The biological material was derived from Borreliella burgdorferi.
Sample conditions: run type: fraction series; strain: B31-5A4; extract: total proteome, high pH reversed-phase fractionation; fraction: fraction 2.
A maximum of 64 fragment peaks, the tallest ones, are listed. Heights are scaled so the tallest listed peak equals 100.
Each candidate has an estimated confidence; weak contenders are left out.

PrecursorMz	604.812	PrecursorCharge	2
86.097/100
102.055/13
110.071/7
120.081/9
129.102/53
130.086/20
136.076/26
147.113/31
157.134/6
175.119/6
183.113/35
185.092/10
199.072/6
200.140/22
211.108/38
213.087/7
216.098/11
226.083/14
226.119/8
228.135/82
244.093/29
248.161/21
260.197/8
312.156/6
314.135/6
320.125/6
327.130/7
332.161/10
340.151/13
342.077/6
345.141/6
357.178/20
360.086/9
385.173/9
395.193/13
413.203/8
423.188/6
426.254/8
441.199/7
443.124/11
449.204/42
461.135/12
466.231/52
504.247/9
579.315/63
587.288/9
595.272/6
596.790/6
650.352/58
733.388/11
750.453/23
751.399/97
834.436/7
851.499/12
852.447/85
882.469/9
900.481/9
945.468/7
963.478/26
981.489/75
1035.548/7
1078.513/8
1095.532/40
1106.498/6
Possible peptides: unknown
Neutral mass: 1207.609 Da